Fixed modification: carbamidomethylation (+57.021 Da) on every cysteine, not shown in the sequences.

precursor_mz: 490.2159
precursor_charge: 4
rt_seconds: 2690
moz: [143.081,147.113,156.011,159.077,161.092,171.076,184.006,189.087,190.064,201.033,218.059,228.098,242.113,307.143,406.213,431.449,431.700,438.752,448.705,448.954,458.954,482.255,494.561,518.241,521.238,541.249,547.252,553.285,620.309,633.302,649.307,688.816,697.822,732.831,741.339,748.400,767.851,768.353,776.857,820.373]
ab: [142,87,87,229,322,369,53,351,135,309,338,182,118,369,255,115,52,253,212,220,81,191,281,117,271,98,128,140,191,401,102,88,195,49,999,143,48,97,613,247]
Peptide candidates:
1) GCTSASECNDKKVDVCK | very strong, 99%
Modifications: only the fixed ones
Calculated monoisotopic mass: 1956.8339 Da
Intensity explained: 76%
Bonds covered: 14 of 16
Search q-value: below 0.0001
From protein: UPAR/Ly6 domain-containing protein (NEMVEDRAFT_v1g243126, A7S630)
Organism: Nematostella vectensis
Precursor neutral mass: 1956.834 Da
Residues whose order the peaks leave open: G1-C2, N9-D10
Ions assigned:
- 147.113: y1
- 159.077: int. SA
- 161.092: int. TS-28
- 171.076: int. TS-18
- 189.087: int. TS
- 190.064: a2
- 218.059: b2
- 307.143: y2
- 406.213: y3
- 438.752: y7^2
- 494.561: y12^3
- 518.241: y13^3
- 521.238: y4
- 547.252: y14^3
- 553.285: y9^2
- 620.309: y5
- 633.302: y10^2
- 688.816: y11-18^2
- 697.822: y11^2
- 732.831: y12-17^2
- 741.339: y12^2
- 748.400: y6
- 767.851: y13-18^2
- 776.857: y13^2
- 820.373: y14^2

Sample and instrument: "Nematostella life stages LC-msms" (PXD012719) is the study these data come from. Species sampled: Nematostella vectensis. Protease for the digest: trypsin. Fragmentation: HCD; instrument: Q Exactive.